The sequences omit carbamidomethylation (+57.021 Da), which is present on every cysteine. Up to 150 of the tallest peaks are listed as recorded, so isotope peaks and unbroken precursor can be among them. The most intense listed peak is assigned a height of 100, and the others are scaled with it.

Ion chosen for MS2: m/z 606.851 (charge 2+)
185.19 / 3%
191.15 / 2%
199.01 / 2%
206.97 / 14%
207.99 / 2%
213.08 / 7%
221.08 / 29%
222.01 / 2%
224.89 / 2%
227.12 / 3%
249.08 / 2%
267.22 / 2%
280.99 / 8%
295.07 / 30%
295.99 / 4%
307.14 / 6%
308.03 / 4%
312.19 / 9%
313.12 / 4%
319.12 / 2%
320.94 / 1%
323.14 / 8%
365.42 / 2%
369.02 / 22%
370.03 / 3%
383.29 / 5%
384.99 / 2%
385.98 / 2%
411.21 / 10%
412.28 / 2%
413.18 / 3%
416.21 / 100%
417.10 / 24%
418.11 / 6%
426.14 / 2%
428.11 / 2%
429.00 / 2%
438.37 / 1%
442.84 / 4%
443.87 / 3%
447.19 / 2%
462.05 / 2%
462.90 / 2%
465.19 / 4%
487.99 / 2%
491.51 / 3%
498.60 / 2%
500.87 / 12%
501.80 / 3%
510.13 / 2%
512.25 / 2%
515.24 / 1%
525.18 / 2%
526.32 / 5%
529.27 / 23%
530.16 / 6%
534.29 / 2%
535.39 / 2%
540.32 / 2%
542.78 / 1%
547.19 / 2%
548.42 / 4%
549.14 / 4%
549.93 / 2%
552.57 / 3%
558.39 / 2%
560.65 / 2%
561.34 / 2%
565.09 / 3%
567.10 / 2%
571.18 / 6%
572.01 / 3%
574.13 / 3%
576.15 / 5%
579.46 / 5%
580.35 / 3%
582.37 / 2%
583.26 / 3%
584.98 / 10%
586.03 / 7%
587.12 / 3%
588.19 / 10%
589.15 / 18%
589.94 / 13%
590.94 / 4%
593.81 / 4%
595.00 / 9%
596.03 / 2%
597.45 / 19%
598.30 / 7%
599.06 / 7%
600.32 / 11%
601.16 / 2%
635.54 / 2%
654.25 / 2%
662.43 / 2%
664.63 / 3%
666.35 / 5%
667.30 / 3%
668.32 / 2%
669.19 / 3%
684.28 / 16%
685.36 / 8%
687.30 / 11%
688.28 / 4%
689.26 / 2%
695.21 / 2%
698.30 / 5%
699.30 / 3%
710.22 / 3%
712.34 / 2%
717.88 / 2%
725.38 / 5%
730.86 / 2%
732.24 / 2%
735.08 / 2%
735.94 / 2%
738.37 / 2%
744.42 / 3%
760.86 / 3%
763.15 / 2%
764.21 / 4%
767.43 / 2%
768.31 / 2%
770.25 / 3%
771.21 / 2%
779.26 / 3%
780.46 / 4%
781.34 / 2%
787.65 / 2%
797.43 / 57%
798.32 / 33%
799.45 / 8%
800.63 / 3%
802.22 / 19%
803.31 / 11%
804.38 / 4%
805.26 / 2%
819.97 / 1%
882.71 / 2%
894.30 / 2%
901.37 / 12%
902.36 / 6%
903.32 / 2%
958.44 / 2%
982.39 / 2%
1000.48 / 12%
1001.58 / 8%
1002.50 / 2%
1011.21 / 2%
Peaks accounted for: y4 (416.21); y5 (529.27); y6 (600.32); y7 (687.30); y8 (802.22); y9 (901.37); y10 (1000.48); y10 2+ (500.87); b2 (213.08); b3 (312.19); b4 (411.21); b5 (526.32); b7 (684.28); b8 (797.43); y5-NH3 (512.25); y6-H2O (582.37); y6-NH3 (583.26); b7-H2O (666.35); a2 (185.19); a4 (383.29); b4 isotope (412.28); y4 isotope (417.10); y5 isotope (530.16); y6 isotope (601.16); b7-H2O isotope (667.30); b7 isotope (685.36); y7 isotope (688.28); b8 isotope (798.32); y8 isotope (803.31); y9 isotope (902.36); y10 isotope (1001.58)
Match: IVVVDSALPSGR
Match confidence: secure, 99%
Alternatives: nothing close
Formula: C53H93N15O17 | Theoretical neutral mass: 1211.6874 Da | Precursor neutral mass: 1211.687 Da

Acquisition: The peptides come from proteins digested with trypsin. Dissociation method: CID. Expect fragment mass errors of up to 0.5 m/z.